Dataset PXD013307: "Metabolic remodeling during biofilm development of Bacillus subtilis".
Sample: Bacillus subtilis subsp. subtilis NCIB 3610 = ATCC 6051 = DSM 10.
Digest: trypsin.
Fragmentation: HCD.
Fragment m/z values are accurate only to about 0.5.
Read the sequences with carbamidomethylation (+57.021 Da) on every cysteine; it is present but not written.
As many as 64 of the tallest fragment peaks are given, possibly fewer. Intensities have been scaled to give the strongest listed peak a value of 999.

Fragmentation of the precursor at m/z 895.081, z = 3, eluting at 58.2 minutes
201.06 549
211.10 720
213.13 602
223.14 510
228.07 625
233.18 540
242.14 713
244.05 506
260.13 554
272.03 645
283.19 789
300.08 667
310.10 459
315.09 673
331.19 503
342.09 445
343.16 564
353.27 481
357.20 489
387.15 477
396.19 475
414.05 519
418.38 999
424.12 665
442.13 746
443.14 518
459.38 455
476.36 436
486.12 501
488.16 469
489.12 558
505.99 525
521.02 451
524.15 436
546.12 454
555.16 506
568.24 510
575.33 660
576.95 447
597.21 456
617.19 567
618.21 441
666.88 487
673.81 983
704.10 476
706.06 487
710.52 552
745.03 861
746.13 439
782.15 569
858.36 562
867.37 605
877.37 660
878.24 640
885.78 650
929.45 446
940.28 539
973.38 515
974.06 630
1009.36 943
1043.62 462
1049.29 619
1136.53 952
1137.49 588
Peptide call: DM[Oxidation]NEAEAYSYFPLYDIQAQSALK [99%]
Modifications: oxidation on M2
Chemical formula: C120H175N27O41S
Cleavages seen: 12 of 22
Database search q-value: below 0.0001
From protein: Plipastatin synthase subunit C (ppsC, P39847)
Taxon: Bacillus subtilis
Measured neutral mass: 2682.221 Da
Peak assignments: 260.13 -> y2+; 331.19 -> y3+; 418.38 -> y4+; 505.99 -> b4+; 546.12 -> y5+; 617.19 -> y6+; 673.81 -> y12++; 706.06 -> b6+; 858.36 -> y8+; 940.28 -> b8+; 973.38 -> y9+; 1136.53 -> y10+; 1137.49 -> y10+ 13C